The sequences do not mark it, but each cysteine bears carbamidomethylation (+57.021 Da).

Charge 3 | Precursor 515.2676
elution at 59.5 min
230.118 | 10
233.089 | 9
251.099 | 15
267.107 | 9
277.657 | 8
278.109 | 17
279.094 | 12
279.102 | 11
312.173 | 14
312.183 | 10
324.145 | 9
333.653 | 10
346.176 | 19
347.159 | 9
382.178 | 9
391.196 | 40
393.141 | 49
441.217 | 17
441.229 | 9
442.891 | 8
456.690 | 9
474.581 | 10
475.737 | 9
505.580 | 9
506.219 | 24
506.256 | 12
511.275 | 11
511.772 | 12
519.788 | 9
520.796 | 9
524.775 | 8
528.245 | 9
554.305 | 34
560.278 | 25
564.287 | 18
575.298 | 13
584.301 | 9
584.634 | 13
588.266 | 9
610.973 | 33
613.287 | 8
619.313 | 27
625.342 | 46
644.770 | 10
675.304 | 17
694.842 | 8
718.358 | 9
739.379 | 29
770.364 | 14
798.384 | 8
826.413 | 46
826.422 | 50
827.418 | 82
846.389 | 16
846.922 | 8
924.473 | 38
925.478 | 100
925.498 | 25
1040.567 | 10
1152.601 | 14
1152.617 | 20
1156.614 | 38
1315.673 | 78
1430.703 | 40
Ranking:
1. IDYNLVSNAIEHR, secure, 99%
Error: +1.2 ppm
Backbone bonds with an ion: 11 of 12
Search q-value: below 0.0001
Source protein: Exodeoxyribonuclease-3 (SAMN05444388_10824, A0A1M5R792)
Precursor neutral mass: 1542.781 Da
Stretches of unproven order: H12-R13
Explained peaks: y2 +HR (312.173), y3 +E (441.217), y4 +I (554.305), y4 2+ (277.657), y5 +A (625.342), y6 +N (739.379), y7 +S (826.413), y8 +V (925.478), y9 2+ +L (519.788), y10 +N (1152.617), y11 +Y (1315.673), y12 +D (1430.703), b4 (506.219), b5 +L (619.313), y9-NH3 2+ (511.275), int YNL (391.196), int DYN (393.141), y9-NH3 2+ isotope (511.772)

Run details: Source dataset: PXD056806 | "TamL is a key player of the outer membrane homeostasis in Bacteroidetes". This sample is of Flavobacterium johnsoniae origin. Recorded for this sample: medium: CYE medium. Proteins were proteolysed with trypsin. The spectra were recorded on timsTOF Pro.